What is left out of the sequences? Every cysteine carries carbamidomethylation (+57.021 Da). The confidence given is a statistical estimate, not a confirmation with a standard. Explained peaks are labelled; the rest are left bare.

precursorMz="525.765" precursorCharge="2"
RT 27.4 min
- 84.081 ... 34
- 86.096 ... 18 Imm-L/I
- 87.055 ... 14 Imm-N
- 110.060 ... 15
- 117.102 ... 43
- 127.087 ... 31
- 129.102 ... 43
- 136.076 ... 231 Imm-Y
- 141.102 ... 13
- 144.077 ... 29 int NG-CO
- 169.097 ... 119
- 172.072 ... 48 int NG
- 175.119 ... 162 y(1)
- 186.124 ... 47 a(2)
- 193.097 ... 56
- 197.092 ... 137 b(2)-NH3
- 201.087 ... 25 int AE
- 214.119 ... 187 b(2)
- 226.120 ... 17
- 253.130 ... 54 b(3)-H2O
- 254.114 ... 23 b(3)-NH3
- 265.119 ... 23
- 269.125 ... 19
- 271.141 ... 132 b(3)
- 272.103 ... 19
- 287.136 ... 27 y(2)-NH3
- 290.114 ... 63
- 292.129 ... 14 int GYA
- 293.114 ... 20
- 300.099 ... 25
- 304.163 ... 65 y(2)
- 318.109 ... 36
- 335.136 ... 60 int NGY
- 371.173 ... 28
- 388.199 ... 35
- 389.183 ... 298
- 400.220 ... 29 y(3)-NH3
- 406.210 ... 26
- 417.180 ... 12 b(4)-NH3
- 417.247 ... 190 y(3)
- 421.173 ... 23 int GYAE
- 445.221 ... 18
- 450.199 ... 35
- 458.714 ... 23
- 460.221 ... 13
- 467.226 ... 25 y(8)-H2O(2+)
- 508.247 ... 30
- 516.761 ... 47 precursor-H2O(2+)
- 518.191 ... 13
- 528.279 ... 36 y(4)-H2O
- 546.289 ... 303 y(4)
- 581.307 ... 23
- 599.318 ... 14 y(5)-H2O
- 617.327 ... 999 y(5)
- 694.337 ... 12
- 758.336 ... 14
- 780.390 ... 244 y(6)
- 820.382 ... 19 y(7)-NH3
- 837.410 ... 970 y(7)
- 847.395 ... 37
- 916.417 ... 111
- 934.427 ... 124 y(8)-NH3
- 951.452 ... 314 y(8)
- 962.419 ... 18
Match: VNGYAEIER - 99%
PTMs: none
Matched intensity: 78%
Bonds covered: 8 of 8
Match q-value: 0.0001
Protein: ATP synthase subunit b, chloroplastic (atpF, P08214)
Protein's organism: Pisum sativum
Measured neutral mass: 1049.515 Da
Residues whose order the peaks leave open: none

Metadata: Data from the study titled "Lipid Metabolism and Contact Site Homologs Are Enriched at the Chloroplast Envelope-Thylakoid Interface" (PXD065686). Species of origin: Lathyrus oleraceus. Recorded for this sample: material: chloroplast membrane fraction; extract: sucrose gradient membrane fraction, in-gel tryptic digest. Digestion of the proteins employed trypsin. MS used: Orbitrap Eclipse.